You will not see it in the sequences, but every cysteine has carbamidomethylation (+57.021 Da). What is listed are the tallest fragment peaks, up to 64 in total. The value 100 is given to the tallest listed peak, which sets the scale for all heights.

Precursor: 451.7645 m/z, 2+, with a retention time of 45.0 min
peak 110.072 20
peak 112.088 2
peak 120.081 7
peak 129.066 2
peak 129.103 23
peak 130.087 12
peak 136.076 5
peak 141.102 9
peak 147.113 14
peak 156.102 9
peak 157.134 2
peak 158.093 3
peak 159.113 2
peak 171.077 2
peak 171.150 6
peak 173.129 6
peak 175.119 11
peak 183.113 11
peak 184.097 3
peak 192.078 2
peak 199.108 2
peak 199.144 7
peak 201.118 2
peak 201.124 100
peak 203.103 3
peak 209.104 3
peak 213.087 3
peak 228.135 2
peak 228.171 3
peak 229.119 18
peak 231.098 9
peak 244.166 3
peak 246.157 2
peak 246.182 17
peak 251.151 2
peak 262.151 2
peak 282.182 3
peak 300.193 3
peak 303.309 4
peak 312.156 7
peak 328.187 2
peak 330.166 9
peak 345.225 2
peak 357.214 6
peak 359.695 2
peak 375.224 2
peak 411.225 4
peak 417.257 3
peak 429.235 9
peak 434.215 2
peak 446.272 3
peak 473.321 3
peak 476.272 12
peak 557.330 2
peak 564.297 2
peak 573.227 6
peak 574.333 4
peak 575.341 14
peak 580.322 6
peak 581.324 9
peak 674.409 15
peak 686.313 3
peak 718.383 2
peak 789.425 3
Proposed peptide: DIVVTEVK (confidence 99%)
Matched intensity: 63%
Protein match: Molybdenum cofactor biosynthesis protein 1 (Mocs1, Q5RKZ7)
Position in protein: 614-621
Measured neutral mass: 901.514 Da
Peak annotations:
y1+: 147.11
y2+: 246.18
y3+: 375.22
y4+: 476.27
y5+: 575.34
y6+: 674.41
b2+: 229.12
b3+: 328.19
y1-H2O+: 129.10
y1-NH3+: 130.09
y2-H2O+: 228.17
y3-H2O+: 357.21
y5-H2O+: 557.33
a2+: 201.12
a3+: 300.19
internal VV-CO: 171.15
internal VV: 199.14
internal TE-CO: 203.10
internal TE-H2O: 213.09
internal TE: 231.10
internal VTE-H2O: 312.16
internal VTE: 330.17
internal VVTE: 429.24

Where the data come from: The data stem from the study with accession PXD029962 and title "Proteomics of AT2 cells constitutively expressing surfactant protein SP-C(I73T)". Species sampled: Mus musculus. The proteins had been digested by trypsin. The fragmentation method was HCD, and the measurements were made on Q Exactive HF.